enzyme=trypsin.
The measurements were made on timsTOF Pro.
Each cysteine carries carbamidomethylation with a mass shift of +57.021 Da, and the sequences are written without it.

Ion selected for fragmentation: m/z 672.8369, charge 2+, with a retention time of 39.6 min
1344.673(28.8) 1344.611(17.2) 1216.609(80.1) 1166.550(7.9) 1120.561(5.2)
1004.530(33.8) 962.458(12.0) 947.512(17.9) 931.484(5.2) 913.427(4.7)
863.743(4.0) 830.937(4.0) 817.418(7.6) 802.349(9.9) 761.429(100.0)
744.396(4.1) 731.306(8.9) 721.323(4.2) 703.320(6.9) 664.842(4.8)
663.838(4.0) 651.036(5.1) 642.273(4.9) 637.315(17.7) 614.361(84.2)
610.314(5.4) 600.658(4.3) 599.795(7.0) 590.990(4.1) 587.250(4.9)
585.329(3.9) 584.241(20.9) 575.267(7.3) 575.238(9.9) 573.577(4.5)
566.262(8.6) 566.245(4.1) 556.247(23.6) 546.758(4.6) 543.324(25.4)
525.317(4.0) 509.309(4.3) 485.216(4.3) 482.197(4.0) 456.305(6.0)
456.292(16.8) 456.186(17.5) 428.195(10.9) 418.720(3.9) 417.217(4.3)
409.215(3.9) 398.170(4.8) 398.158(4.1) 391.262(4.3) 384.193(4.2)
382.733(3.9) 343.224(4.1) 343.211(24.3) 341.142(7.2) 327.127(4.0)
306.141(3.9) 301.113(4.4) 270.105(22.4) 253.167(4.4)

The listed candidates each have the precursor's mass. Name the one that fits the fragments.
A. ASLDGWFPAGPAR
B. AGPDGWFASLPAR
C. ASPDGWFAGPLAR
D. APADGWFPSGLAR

B - AGPDGWFASLPAR. Matched b and y ions per candidate: 2 for A, 14 for B, 2 for C and 1 for D.

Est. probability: 99%
Assigned peaks:
343.211  y3 +PAR
456.292  y4 +L
543.324  y5 +S
614.361  y6 +A
761.429  y7 +F
947.512  y8 +W
1004.530  y9 +G
1216.609  y11 +PD
637.315  y12^2+ +G
341.142  b4
398.170  b5 +G
584.241  b6 +W
731.306  b7 +F
802.349  b8 +A
525.317  y5-18
744.396  y7-17
599.795  y11-18^2+
566.245  b6-18
556.247  a6
703.320  a7
663.838  prec-18^2+
1344.673  prec
327.127  internal-GPDG
456.186  internal-PDGW